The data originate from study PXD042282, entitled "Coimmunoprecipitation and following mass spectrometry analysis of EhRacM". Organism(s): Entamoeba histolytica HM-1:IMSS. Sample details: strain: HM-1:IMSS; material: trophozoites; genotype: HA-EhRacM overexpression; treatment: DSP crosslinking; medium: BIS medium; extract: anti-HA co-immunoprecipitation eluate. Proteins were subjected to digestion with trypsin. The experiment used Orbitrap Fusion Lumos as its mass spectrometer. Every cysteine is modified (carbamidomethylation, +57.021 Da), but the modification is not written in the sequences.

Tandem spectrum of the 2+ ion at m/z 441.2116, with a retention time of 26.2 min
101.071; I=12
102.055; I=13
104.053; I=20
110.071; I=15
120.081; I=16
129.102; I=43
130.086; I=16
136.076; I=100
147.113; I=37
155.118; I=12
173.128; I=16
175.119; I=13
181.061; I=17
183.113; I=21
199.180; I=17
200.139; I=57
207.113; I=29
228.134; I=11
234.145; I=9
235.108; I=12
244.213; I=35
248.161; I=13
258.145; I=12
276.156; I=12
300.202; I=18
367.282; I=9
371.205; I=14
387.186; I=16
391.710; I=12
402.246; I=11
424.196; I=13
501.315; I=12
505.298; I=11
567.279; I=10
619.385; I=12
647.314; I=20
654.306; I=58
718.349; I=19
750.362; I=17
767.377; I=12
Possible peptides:
#1 YAFEHSK (99%)
Modifications: none; Matched intensity: 42%; Bond coverage: 5 of 6; Measured neutral mass: 880.409 Da; Residues the ladder does not order: F3-E4
Fragment ions:
147.113,y1 +K
234.145,y2 +S
371.205,y3 +H
647.314,y5 +FE
718.349,y6 +A
235.108,b2 +YA
129.102,y1-H2O
130.086,y1-NH3
207.113,a2
102.055,E immonium
110.071,H immonium
120.081,F immonium
136.076,Y immonium